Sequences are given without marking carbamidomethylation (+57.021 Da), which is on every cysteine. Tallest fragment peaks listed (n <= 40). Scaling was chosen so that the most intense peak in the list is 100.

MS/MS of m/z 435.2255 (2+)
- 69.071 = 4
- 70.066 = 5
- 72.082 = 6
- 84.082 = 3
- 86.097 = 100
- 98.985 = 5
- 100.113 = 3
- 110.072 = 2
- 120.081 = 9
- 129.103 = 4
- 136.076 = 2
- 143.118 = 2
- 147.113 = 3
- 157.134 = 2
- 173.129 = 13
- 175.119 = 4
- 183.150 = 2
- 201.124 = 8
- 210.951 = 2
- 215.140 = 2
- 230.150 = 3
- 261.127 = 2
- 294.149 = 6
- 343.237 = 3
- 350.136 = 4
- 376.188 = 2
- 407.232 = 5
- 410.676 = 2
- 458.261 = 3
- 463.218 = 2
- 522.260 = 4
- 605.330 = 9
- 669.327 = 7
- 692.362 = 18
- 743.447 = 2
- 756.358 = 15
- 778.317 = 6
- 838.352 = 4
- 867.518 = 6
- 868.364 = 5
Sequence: ISFDLM(+15.99)K
ID confidence: 0.99
Mods: oxidation on M6 | Molecular formula: C39H64N8O12S | Monoisotopic mass: 868.4364 Da | Bonds covered: 6 of 6 | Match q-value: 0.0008 | Order not shown by the fragments: none
Peaks accounted for: 147.11 y1, 294.15 y2, 407.23 y3, 522.26 y4, 669.33 y5, 756.36 y6, 201.12 b2, 463.22 b4, 129.10 y1-H2O, 230.15 y2-CH4SO, 343.24 y3-CH4SO, 458.26 y4-CH4SO, 605.33 y5-CH4SO, 692.36 y6-CH4SO, 173.13 a2, 261.13 internal-LM(+15.99), 350.14 internal-SFD, 376.19 internal-FDL, 84.08 imm(K-NH3), 86.10 imm(L/I), 120.08 imm(F)

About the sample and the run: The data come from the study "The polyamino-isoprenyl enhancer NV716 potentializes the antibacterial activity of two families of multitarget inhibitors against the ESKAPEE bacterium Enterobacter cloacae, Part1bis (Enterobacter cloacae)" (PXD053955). The sample was taken from Enterobacter cloacae. Recorded for this sample: strain: ATCC 23355; material: cell lysate; extract: streptavidin enrichment of click-labelled proteins. Digest: trypsin. Data were collected on Q Exactive Plus. The software merged each recognised isotope cluster into one peak at charge 1.